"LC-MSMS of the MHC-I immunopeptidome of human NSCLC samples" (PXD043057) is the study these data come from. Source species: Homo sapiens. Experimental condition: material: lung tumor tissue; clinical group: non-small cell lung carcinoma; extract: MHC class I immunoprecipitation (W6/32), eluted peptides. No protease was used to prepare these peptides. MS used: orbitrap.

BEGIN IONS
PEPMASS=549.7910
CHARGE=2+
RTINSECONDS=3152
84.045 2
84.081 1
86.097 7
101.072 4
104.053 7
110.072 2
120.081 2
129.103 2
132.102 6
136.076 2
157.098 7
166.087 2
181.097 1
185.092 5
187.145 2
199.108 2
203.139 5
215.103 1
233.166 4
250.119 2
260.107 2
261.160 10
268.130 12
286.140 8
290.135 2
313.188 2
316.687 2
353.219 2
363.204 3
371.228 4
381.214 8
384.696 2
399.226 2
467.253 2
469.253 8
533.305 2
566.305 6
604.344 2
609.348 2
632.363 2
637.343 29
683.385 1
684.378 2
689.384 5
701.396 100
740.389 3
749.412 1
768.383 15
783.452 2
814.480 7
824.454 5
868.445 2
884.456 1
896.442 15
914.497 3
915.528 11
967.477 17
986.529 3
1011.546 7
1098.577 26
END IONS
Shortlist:
1. RPTNPAMQAL [high, 99%]
Mods: none
Mass error: +2.1 ppm
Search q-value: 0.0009
Protein: Serine/threonine-protein kinase SIK2 (SIK2, Q9H0K1)
Organism: Homo sapiens
Residues whose order the peaks leave open: R1-N4
Fragment assignments: 132.102 (y1); 203.139 (y2); 469.253 (b4); 566.305 (b5); 637.343 (b6); 768.383 (b7); 384.696 (b7 2+); 896.442 (b8); 967.477 (b9); 313.188 (y3-H2O); 609.348 (a6); 740.389 (a7); 868.445 (a8); 1098.577 (precursor); 84.045 (immonium Q-NH3); 86.097 (immonium L/I); 101.072 (immonium Q); 104.053 (immonium M)
Likely co-fragmented peptide: SPTLPAARSSL (2+, m/z 550.31): 185.092 (b2); 286.140 (b3); 399.226 (b4); 533.305 (y5); 604.344 (y6); 701.396 (y7); 814.480 (y8); 915.528 (y9)